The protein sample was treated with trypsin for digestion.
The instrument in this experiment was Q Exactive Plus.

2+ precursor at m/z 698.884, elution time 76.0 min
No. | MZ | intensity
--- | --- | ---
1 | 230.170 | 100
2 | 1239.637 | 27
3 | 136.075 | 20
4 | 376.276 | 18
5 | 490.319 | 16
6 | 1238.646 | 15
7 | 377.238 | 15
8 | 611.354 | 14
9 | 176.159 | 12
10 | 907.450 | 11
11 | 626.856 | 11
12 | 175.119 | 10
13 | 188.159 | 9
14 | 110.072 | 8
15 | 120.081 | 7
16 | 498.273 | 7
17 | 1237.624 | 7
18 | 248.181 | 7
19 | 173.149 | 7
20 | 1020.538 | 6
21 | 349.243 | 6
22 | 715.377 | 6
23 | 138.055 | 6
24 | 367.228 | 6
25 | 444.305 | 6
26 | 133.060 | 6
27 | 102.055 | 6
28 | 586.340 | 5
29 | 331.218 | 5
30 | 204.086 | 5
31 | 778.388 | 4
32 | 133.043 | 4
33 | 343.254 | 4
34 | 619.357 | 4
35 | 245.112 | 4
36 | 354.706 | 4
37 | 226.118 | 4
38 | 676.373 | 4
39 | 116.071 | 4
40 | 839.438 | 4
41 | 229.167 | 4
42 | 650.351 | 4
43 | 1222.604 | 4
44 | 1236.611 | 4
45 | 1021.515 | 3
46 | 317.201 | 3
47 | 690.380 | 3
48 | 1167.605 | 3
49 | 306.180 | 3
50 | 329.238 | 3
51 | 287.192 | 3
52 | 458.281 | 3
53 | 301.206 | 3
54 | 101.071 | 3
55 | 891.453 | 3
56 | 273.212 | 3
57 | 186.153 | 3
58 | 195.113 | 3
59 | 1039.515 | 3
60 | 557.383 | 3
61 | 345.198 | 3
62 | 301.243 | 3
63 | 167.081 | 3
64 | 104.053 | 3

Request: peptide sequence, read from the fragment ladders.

Precursor at m/z 698.884 and 2+, hence neutral mass 1395.753 Da.

y ladder, starting at 19.018 for water plus a proton, read from the C-terminus:
y1 376.276: +357.258 = K(+229.16)
y3 619.357: +243.081 = a gap (could be D + Q, or E + N, or G + W, in either order)
y(n) 1020.538: +401.181 = a gap, left open
Subtracting the last y ion from MH+: 376.22 = F with the terminal +229.16

Starting from a proton (1.007), the b series reads from the N-terminus:
b1 377.238: +376.231 = F with the terminal +229.16
b2 490.319: +113.081 = L/I
b3 650.351: +160.032 = C(+57.02)
b5 907.450: +257.099 = a gap (could be A + W, or C(+57.02) + P, or E + Q, in either order)
Gap between the last b ion and the whole peptide (MH+, less water): 471.30 = a gap (could be K(+229.16) + N, in either order)

Given the precursor mass, the b ion at 650.351 and the y ion at 619.357 break bonds that are 128.06 apart: Q
Given the precursor mass, the b ion at 907.450 and the y ion at 619.357 break bonds that are 129.04 apart: E
Given the precursor mass, the b ion at 907.450 and the y ion at 376.276 break bonds that are 114.04 apart: N

We match the spectrum to [TMT6plex]-FLC[Carbamidomethyl]QENK[TMT6plex], calculated mass 1395.759 Da. The mass differences alone cannot distinguish L from I.

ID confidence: almost certain, 99%
Peaks accounted for: 101.071 is imm. Q; 102.055 is imm. E; 120.081 is imm. F; 133.043 is imm. C(cam); 230.170 is whole tag; 349.243 is a1; 376.276 is y1; 377.238 is b1; 490.319 is b2; 619.357 is y3; 650.351 is b3; 690.380 is parent-NH3++; 907.450 is b5; 1020.538 is y6; 1021.515 is b6